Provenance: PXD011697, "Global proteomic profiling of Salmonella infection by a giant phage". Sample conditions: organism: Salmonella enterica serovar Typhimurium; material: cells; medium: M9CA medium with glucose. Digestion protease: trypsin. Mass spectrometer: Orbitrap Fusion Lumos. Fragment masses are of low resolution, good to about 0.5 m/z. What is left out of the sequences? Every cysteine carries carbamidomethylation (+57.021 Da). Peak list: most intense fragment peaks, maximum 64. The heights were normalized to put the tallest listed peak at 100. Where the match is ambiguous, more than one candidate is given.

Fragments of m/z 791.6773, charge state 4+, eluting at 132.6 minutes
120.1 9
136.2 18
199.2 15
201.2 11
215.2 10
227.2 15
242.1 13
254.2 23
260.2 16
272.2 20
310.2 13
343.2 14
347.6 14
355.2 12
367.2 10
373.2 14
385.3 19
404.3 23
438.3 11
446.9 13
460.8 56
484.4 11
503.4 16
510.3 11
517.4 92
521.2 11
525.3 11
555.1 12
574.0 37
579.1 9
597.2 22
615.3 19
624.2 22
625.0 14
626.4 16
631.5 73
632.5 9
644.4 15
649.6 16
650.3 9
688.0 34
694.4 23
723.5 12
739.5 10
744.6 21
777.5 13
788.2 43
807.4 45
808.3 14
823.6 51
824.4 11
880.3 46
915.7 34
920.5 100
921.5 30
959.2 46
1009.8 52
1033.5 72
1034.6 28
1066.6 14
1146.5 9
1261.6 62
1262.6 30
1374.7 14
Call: GDHAESPLLLITSAIASILPEEEKQNFIK
Conf.: secure
PTMs: none | Molecular formula: C142H231N35O46 | Theoretical neutral mass: 3162.6812 Da | Mass error: -0.4 ppm | Bond coverage: 18 of 28 | Stretches of unproven order: G1-E5, P20-E23, K24-Q25, N26-F27, I28-K29
Peaks accounted for:
120.1 9 immonium F
136.2 18 ?
199.2 15 ?
201.2 11 ?
215.2 10 ?
227.2 15 ?
242.1 13 y2-H2O+
254.2 23 ?
260.2 16 y2+
272.2 20 ?
310.2 13 ?
343.2 14 ?
347.6 14 b7++
355.2 12 ?
367.2 10 ?
373.2 14 ?
385.3 19 ?
404.3 23 b8++
438.3 11 ?
446.9 13 ?
460.8 56 b9++
484.4 11 ?
503.4 16 ?
510.3 11 b5+
517.4 92 b10++
521.2 11 y4+
525.3 11 ?
555.1 12 ?
574.0 37 b11++
579.1 9 b6-H2O+
597.2 22 b6+
615.3 19 ?
624.2 22 b12++
625.0 14 ?
626.4 16 ?
631.5 73 y10++
632.5 9 ?
644.4 15 ?
649.6 16 ?
650.3 9 ?
688.0 34 y11++
694.4 23 b14-H2O++ or b7+
723.5 12 ?
739.5 10 ?
744.6 21 y12++
777.5 13 y6+
788.2 43 y13++
807.4 45 b8+
808.3 14 b8+ M+1
823.6 51 y14++
824.4 11 ?
880.3 46 y15++
915.7 34 y16++
920.5 100 b9+
921.5 30 b9+ M+1
959.2 46 y17++
1009.8 52 y18++
1033.5 72 b10+
1034.6 28 b10+ M+1
1066.6 14 ?
1146.5 9 b11+
1261.6 62 y10+
1262.6 30 y10+ M+1
1374.7 14 y11+